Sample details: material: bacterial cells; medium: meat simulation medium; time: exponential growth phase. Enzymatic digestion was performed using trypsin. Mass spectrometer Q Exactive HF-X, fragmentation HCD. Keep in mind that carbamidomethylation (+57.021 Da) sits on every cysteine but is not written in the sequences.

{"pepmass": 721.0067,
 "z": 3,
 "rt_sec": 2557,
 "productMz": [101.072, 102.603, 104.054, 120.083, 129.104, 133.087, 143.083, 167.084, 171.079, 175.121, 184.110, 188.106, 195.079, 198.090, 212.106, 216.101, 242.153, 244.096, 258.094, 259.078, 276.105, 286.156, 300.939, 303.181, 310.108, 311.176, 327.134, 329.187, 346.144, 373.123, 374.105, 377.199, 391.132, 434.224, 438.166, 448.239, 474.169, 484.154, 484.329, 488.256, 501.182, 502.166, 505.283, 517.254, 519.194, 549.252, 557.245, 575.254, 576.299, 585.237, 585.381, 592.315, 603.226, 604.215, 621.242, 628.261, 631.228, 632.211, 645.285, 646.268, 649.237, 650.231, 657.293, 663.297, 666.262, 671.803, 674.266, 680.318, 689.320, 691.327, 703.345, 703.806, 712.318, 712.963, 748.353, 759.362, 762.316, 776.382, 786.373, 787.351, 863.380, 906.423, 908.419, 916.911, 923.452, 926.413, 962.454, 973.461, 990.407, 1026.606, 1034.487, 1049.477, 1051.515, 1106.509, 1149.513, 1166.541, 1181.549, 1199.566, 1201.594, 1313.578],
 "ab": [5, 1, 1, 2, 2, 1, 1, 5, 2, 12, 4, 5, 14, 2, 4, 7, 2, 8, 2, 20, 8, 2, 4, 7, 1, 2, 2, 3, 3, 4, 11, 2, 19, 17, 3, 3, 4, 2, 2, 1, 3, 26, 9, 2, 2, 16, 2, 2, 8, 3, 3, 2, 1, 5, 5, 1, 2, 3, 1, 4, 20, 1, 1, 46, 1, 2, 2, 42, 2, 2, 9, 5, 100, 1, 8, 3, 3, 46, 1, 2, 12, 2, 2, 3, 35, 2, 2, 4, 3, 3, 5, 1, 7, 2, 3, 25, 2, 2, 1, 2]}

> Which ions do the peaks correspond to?
y1 +R at 175.12 | y3 +AM at 377.20 | y4 +A at 448.24 | y6 +GA at 576.30 | y7 +D at 691.33 | y8 +G at 748.35 | y9 +D at 863.38 | y10 +V at 962.45 | y11 +S at 1049.48 | y12 +G at 1106.51 | y19^2 at 916.91 | y20^2 +L at 973.46 | b2 +NT at 216.10 | b3 +L at 329.19 | b9 at 908.42 | b12 +FGS at 1199.57 | y15-H2O^2 at 703.81 | b2-H2O at 198.09 | b3-H2O at 311.18 | b8-H2O at 776.38 | b12-H2O at 1181.55 | a2 at 188.11 | Imm-M at 104.05 | Imm-F at 120.08

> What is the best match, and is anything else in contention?
NTLVDGHGNFGSVDGDGAAAMR, confident
Probably mixed in: QM[+15.9949]DQFLNDMQR, charge 2, m/z 721.33; its peaks: b2 at 276.11 | y2 at 303.18 | b3 at 391.13 | y3 at 434.22 | b4 at 519.19 | y4 at 549.25 | y5 at 663.30 | b5 at 666.26 | y7 at 923.45 | y8 at 1051.52 | y9 at 1166.54 | y10 at 1313.58